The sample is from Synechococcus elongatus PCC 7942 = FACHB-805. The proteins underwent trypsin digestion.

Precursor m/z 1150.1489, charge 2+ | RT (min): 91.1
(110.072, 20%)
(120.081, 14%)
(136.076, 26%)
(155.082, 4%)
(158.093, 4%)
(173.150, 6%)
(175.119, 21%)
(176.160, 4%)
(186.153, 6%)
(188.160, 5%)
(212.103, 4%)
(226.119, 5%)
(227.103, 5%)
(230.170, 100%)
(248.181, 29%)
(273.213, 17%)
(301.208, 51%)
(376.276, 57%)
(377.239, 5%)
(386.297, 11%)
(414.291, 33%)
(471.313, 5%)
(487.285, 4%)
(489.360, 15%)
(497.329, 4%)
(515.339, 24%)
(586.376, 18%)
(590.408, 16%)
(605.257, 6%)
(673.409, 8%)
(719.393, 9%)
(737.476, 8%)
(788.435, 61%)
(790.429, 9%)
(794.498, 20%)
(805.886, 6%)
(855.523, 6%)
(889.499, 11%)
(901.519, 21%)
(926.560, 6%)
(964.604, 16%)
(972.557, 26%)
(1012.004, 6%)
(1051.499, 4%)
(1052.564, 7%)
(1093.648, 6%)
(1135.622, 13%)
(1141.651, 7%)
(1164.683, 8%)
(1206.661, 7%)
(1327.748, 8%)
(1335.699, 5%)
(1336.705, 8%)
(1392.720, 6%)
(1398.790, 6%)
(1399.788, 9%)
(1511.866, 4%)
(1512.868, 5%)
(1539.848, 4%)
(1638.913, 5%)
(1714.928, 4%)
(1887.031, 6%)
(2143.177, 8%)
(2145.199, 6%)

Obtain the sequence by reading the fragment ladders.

Precursor neutral mass is 2298.283 Da (m/z 1150.1489, charge state 2+).

y series, C-terminal residue first, counted from water plus a proton (19.018):
y1 376.276: +357.258 = K(+229.16)
y2 489.360: +113.084 = L/I
y3 590.408: +101.048 = T
y4 737.476: +147.068 = F
y5 794.498: +57.022 = G
y7 964.604: +170.106 = tentatively A + V, or G + L/I, order unknown
y8 1093.648: +129.044 = E
y9 1164.683: +71.035 = A
y10 1327.748: +163.065 = Y
y11 1398.790: +71.042 = A
y12 1511.866: +113.076 = L/I
Gap between the last y ion and the whole peptide (MH+): 787.42 = a gap that this step does not resolve

b ions read from the N-terminal end; the starting point is a proton (1.007):
b1 301.208: +300.201 = A with the terminal +229.16
b2 414.291: +113.083 = L/I
b3 515.339: +101.048 = T
b4 586.376: +71.037 = A
b5 673.409: +87.033 = S
b6 788.435: +115.026 = D
b7 901.519: +113.084 = L/I
b8 972.557: +71.038 = A
b9 1135.622: +163.065 = Y
b10 1206.661: +71.039 = A
b11 1335.699: +129.038 = E
b12 1392.720: +57.021 = G

Given the precursor mass, the b ion at 1392.720 and the y ion at 794.498 break bonds that are 113.08 apart: L/I

It matches (tmt)-AITASDIAYAEGLGFTIK(tmt), which is 2298.288 Da by calculation. Note that the steps do not separate L from I.

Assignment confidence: very strong, 99%
Annotation: 120.081 [immonium F], 136.076 [immonium Y], 230.170 [tag ion], 273.213 [a1], 301.208 [b1], 376.276 [y1], 386.297 [a2], 414.291 [b2], 489.360 [y2], 497.329 [b3-H2O], 515.339 [b3], 586.376 [b4], 590.408 [y3], 673.409 [b5], 737.476 [y4], 788.435 [b6], 794.498 [y5], 901.519 [b7], 964.604 [y7], 972.557 [b8], 1093.648 [y8], 1135.622 [b9], 1164.683 [y9], 1206.661 [b10], 1327.748 [y10], 1335.699 [b11], 1392.720 [b12], 1398.790 [y11], 1399.788 [y11 isotope], 1511.866 [y12], 1512.868 [y12 isotope]